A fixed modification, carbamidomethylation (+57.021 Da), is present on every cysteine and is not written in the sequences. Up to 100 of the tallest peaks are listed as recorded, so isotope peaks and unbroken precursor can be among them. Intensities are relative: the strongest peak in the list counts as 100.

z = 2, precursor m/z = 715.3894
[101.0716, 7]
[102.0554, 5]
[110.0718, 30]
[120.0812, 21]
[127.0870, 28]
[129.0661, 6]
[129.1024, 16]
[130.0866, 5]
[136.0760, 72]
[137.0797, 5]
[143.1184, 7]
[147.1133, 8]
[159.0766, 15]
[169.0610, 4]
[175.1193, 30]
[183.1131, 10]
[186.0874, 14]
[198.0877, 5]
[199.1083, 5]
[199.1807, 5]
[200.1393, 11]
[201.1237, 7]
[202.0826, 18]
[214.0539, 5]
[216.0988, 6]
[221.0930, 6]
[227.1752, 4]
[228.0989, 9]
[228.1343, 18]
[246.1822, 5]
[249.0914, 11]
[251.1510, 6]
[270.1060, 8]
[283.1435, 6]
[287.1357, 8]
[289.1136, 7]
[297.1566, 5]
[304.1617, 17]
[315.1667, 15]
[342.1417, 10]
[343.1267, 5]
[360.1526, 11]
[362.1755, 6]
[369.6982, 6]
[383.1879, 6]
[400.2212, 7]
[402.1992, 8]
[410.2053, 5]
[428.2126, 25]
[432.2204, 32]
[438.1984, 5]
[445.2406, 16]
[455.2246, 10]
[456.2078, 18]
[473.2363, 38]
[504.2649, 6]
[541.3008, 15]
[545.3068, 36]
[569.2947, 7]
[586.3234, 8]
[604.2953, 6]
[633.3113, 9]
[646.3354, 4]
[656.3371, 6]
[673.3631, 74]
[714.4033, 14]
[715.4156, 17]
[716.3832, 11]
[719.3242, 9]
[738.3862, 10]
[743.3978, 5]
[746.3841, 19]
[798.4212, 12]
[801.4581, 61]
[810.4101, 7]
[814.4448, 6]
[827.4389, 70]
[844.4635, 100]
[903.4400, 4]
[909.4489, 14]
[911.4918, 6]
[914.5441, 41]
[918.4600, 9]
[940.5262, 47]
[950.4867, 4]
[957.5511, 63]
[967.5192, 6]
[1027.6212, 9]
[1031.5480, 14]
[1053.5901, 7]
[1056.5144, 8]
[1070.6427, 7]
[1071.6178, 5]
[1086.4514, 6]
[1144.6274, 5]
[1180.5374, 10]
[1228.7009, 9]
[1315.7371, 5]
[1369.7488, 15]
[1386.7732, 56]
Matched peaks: y1 +R = 175.1193, y2 +E = 304.1617, y3 +Q = 432.2204, y4 +L = 545.3068, y5 +Q = 673.3631, y6 +K(carb) = 844.4635, y7 +I = 957.5511, y8 +L = 1070.6427, b2 +AS = 159.0766, b4 +SN = 360.1526, b5 +L = 473.2363, b6 +I = 586.3234, y2-NH3 = 287.1357, y5-NH3 = 656.3371, y6-NH3 = 827.4389, y7-NH3 = 940.5262, b3-H2O = 228.0989, b4-H2O = 342.1417, b4-NH3 = 343.1267, b5-H2O = 455.2246, b5-NH3 = 456.2078, b6-NH3 = 569.2947, a5 = 445.2406, int(LI-CO) = 199.1807, int(NL-CO) = 200.1393, int(SN) = 202.0826, int(LI) = 227.1752, int(NL) = 228.1343, int(SSN) = 289.1136, int(SNL-H2O) = 297.1566, int(SNL) = 315.1667, int(SSNL) = 402.1992, Imm-Q = 101.0716, Imm-E = 102.0554
Peptide: ASSNLIK(carb)QLQER
Conf.: probable, 90%
Alternative assignments: none
Elemental formula: C59H104N20O21
Theoretical neutral mass: 1428.7685 Da
Precursor mass error: -3.0 ppm
Intensity explained: 48%
Backbone bonds with an ion: 9 of 11
Source protein: Tyrosine--tRNA ligase (tyrS, A0AB37VG51)
Residues: 2-13
Taxon: Enterobacter cloacae

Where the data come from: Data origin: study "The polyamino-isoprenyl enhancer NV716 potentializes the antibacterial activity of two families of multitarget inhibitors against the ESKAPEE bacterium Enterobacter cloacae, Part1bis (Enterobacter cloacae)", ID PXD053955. Taxonomy: Enterobacter cloacae. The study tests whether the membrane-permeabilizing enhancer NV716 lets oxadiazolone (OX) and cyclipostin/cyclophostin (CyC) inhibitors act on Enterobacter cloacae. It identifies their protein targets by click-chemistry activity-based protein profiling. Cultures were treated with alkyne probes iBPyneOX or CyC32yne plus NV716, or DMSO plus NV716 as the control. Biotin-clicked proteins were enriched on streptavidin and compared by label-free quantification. The sample: strain: ATCC 23355; material: cell lysate; extract: streptavidin enrichment of click-labelled proteins. The protease used was trypsin. The instrument used was Q Exactive Plus. Fragments with a clear isotope pattern were recalculated as singly charged ions.